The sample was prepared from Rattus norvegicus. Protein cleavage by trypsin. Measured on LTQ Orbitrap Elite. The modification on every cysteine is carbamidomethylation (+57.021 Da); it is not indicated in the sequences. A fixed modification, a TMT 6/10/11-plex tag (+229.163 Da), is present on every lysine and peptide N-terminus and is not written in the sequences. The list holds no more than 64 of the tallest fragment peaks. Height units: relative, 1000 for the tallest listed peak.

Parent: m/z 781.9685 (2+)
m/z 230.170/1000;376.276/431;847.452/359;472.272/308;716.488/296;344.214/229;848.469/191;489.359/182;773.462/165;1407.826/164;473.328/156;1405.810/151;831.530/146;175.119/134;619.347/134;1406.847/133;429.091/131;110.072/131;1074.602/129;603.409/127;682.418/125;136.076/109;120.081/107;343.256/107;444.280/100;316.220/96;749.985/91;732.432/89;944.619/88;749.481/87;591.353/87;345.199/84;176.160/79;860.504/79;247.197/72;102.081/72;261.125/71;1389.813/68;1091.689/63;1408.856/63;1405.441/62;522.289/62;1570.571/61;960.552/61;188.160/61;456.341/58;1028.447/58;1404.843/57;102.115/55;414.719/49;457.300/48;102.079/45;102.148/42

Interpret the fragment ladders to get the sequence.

The precursor ion at m/z 781.9685 carries charge 2+, so its neutral mass is 1561.922 Da.

y fragments, read from the C-terminus, starting with one water and one proton (19.018):
y1 376.276: +357.258 = K(+229.16)
y2 489.359: +113.083 = L/I
y3 603.409: +114.050 = N
y4 716.488: +113.079 = L/I
y5 831.530: +115.042 = D
Last y ion to MH+: 731.40 = an unread stretch

For the b series, read from the N-terminus and start from a proton (1.007):
b1 344.214: +343.207 = N with the terminal +229.16
b2 472.272: +128.058 = Q
b3 619.347: +147.075 = F
b4 732.432: +113.085 = L/I
b5 847.452: +115.020 = D
b6 960.552: +113.100 = L/I
Gap from the last b ion to MH+ - H2O: 584.37 = an unread stretch

The matched sequence, NQFLDLNLK, has a theoretical mass of 1561.923 Da. The masses do not tell L from I, so that choice is not read from the ladders.

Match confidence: firm
What each peak is:
230.170 → intact tag
376.276 → y(1)
847.452 → b(5)
472.272 → b(2)
716.488 → y(4)
344.214 → b(1)
489.359 → y(2)
773.462 → parent-NH3^2
831.530 → y(5)
619.347 → b(3)
603.409 → y(3)
120.081 → imm(F)
444.280 → a(2)
316.220 → a(1)
732.432 → b(4)
591.353 → a(3)
960.552 → b(6)